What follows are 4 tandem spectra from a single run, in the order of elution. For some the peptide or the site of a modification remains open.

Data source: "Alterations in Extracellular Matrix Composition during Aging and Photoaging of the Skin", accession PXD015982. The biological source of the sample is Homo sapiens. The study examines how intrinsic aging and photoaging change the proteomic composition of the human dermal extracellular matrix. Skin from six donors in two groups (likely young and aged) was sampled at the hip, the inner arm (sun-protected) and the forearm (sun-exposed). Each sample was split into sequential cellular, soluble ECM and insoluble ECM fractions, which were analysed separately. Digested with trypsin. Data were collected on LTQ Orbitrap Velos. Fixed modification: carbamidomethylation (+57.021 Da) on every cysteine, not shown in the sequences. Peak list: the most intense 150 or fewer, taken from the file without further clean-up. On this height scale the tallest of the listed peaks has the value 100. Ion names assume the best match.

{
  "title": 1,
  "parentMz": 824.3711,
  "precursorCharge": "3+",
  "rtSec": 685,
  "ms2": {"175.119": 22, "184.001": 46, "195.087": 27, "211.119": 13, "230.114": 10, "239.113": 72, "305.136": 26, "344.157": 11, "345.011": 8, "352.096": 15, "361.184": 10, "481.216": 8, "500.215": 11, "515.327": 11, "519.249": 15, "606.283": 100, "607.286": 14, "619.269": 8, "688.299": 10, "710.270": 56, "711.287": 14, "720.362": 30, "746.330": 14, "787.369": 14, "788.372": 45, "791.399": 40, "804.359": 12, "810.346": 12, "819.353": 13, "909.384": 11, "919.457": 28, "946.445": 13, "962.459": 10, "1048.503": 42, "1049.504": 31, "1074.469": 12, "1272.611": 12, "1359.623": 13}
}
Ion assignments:
- y1 +R, 175.12
- y3 +GE, 361.18
- y5 +SA, 519.25
- y6 +S, 606.28
- b2 +HT, 239.11
- b4 +QN, 481.22
- b16++, 819.35
- y3-NH3, 344.16
- b9-H2O, 909.38
- b16-H2O++, 810.35
- a2, 211.12
- int AAS, 230.11
- y6 iso1, 607.29
Sequence: HTQNSSSGQAASSHEQARSSAGER isolated at M+1 (weak); or HTQNSSSGQAASSHEQ[Deamidated]ARSSAGER (very weak)
Deamidation and a 13C precursor both add about 1 Da.
Observed mass: 2470.091 Da (M+1 peak)

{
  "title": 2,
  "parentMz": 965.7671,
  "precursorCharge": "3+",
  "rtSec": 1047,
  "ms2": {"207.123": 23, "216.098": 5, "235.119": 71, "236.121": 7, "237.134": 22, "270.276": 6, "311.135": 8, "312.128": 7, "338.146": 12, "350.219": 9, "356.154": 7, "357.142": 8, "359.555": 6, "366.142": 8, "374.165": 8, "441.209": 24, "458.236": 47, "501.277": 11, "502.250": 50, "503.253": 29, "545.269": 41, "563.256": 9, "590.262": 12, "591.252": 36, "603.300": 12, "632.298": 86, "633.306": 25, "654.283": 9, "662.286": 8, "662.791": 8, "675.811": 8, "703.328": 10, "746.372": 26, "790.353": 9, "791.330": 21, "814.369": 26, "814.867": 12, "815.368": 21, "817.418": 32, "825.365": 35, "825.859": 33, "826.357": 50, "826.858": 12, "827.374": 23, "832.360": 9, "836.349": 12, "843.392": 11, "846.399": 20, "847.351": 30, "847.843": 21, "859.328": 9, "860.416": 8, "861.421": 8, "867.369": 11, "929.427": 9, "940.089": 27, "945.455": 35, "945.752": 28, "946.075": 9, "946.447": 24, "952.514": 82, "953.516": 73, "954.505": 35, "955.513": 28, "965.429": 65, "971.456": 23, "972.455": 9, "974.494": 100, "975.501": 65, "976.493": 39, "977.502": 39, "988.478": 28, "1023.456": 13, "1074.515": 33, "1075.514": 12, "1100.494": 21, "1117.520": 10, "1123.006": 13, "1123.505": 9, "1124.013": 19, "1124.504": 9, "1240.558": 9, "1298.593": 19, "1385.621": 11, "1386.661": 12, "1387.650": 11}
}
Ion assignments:
- y4, 458.24
- y5 +S, 545.27
- y6 +S, 632.30
- y8 +AR[Deamidated], 860.42
- y9 +Q, 988.48
- y10 +E, 1117.52
- b2 +QS, 216.10
- b4 +GT, 374.17
- y4-NH3, 441.21
- y8-NH3, 843.39
- y9-NH3, 971.46
- y10-NH3, 1100.49
- b4-H2O, 356.15
- b4-NH3, 357.14
- b6-H2O, 590.26
- b6-NH3, 591.25
- b7-NH3, 662.29
- b8-H2O, 790.35
- b8-NH3, 791.33
- b14-H2O++, 654.28
- int SSH, 312.13
- int HAE, 338.15
- y6 iso1, 633.31
- y8 iso1, 861.42
- y9-NH3 iso1, 972.46
Sequence: QSGTPHAETSSGGQAASSHEQAR[Deamidated]SSPGER (weak)
Observed mass: 2894.279 Da

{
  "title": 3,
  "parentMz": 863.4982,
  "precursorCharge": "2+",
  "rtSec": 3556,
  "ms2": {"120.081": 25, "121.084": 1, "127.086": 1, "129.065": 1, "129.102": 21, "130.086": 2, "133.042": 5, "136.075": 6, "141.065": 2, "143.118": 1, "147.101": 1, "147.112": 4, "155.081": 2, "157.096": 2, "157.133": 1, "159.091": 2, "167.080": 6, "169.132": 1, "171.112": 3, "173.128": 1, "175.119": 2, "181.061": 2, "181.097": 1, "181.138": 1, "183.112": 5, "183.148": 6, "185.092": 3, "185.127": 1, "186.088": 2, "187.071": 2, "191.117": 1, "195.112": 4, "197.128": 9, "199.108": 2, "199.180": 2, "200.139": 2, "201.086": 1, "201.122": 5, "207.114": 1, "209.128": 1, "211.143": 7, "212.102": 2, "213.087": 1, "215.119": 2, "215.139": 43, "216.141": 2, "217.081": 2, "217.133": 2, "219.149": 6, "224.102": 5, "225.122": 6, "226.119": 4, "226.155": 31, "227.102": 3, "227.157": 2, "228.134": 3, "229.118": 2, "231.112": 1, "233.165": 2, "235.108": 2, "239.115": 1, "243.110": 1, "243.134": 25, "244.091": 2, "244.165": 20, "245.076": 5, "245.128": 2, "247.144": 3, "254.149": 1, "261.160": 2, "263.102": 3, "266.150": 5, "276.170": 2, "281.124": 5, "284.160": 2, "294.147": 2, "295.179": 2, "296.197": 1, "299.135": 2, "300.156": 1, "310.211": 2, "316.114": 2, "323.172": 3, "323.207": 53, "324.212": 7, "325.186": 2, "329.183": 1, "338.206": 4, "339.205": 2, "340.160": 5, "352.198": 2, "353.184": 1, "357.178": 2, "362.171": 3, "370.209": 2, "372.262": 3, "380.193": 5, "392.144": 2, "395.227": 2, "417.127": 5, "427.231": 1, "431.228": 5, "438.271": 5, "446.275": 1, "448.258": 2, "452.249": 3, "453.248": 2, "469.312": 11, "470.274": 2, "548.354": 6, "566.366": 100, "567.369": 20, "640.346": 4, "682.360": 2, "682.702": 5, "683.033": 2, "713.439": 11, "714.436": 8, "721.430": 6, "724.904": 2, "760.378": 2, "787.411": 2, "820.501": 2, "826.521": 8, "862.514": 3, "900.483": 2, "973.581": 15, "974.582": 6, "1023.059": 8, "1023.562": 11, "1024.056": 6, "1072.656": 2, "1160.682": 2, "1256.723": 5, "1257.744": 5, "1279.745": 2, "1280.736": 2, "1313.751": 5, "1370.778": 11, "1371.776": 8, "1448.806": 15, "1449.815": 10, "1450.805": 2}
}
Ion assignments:
- y1 +K, 147.11
- y2 +P, 244.17
- y3 +K, 372.26
- y4 +P, 469.31
- y5 +P, 566.37
- y6 +F, 713.44
- y7 +L, 826.52
- y8 +F, 973.58
- y9 +V, 1072.66
- y11 +PS, 1256.72
- y12 +G, 1313.75
- y13 +G, 1370.78
- b2 +EL, 243.13
- b9, 900.48
- y1-H2O, 129.10
- y1-NH3, 130.09
- y2-H2O, 226.16
- b2-H2O, 225.12
- b3-H2O, 338.21
- b4-H2O, 395.23
- b5-H2O, 452.25
- a2, 215.14
- int GP-CO, 127.09
- int LG-CO, 143.12
- int GP, 155.08
- int PS-CO, 157.10
- int PS-H2O, 167.08
- int LG, 171.11
- int PS, 185.09
- int PP, 195.11
- int GGP, 212.10
- int FP-CO, 217.13
- int VF-CO, 219.15
- int LGG, 228.13
- int FL-CO, 233.17
- int FP, 245.13
- int VF, 247.14
- int FL, 261.16
- int PSV-H2O, 266.15
- int PSV, 284.16
- int GGPS, 299.14
- int PPK, 323.21
- int LGGP, 325.19
- int PSVF, 431.23
- int FPPK, 470.27
- imm(F), 120.08
- imm(F) iso1, 121.08
- a2 iso1, 216.14
- y2-H2O iso1, 227.16
- int PPK iso1, 324.21
- y5 iso1, 567.37
- y6 iso1, 714.44
- y8 iso1, 974.58
- y13 iso1, 1371.78
Sequence: ELLGGPSVFLFPPKPK (strong); or ELLGGPSVFIFPPKPK (very weak)
Mass alone cannot separate the I and L versions.
Chemical formula: C85H132N18O20 | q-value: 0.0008 | Observed mass: 1724.982 Da

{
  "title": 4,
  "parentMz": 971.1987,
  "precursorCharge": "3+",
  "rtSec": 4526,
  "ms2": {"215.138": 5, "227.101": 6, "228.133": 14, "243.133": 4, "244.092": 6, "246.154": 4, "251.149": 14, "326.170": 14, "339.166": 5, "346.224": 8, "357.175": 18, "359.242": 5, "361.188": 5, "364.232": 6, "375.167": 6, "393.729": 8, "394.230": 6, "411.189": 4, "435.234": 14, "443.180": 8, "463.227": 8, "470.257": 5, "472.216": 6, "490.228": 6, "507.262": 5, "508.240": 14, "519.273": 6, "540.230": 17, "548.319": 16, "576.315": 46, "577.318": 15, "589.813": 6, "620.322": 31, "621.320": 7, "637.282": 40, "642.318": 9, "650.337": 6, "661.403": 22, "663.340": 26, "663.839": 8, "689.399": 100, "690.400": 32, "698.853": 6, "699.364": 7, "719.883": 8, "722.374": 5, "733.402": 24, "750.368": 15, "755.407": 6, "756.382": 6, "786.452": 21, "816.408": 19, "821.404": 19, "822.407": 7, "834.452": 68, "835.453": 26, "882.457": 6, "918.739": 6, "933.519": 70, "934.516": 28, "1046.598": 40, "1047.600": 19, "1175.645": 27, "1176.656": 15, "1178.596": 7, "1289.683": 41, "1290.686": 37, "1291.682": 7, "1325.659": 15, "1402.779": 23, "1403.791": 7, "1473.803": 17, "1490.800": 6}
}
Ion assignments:
- y2 +AR, 246.15
- y3 +L, 359.24
- y4 +C, 519.27
- y5 +T, 620.32
- y6 +L, 733.40
- y7 +T, 834.45
- y8 +V, 933.52
- y9 +L, 1046.60
- y10 +E, 1175.65
- y11 +N, 1289.68
- y12 +L, 1402.78
- y13 +A, 1473.80
- b2 +PE, 227.10
- b3 +V, 326.17
- b4 +H, 463.23
- b5 +L, 576.32
- b6 +L, 689.40
- b7 +P, 786.45
- b7++, 393.73
- b12, 1325.66
- b12++, 663.34
- b13++ +L, 719.88
- b14++ +A, 755.41
- b11-H2O++, 589.81
- a4, 435.23
- a5, 548.32
- a6, 661.40
- int TL, 215.14
- int LN, 228.13
- int EL, 243.13
- int NE, 244.09
- int HL, 251.15
- int LNE-H2O, 339.17
- int LNE, 357.18
- int HLL, 364.23
- int LTC, 375.17
- int PPSE, 411.19
- int PSEE, 443.18
- int LNEL, 470.26
- int PPPSE, 508.24
- int PPSEE, 540.23
- int PPPSEE, 637.28
- b7++ iso1, 394.23
- b5 iso1, 577.32
- y5 iso1, 621.32
- b12++ iso1, 663.84
- b6 iso1, 690.40
- y7 iso1, 835.45
- y8 iso1, 934.52
- y9 iso1, 1047.60
- y10 iso1, 1176.66
- y11 iso1, 1290.69
- y11 iso2, 1291.68
- y12 iso1, 1403.79
Sequence: PEVHLLPPPSEELALNELVTLTCLAR (strong)
Chemical formula: C130H215N33O40S | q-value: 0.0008 | Observed mass: 2910.574 Da